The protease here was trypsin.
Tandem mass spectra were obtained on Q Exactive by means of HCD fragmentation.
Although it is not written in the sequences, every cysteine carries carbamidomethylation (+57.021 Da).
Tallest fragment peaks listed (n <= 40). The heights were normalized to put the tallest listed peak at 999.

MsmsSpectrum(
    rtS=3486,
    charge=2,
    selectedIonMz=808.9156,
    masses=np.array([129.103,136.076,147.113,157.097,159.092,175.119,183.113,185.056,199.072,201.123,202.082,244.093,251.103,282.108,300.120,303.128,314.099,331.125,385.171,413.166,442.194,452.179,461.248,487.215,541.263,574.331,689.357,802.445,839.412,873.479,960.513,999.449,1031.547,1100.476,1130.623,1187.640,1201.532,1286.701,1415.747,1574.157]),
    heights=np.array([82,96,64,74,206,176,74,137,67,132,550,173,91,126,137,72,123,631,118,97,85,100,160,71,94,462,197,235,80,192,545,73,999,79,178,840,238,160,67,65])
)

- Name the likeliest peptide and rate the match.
  - SNEVGVASALDLSQAR	99%

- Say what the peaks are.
  175.12	y1
461.25	y4
574.33	y5
689.36	y6
802.45	y7
873.48	y8
960.51	y9
1031.55	y10
1130.62	y11
1187.64	y12
1286.70	y13
1415.75	y14
202.08	b2
331.13	b3
487.22	b5
185.06	b2-NH3
314.10	b3-NH3
413.17	b4-NH3
303.13	a3
129.10	internal-VG-CO
157.10	internal-VG
183.11	internal-LS-H2O
201.12	internal-LS
244.09	internal-NE

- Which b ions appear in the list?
  b2, b3 and b5.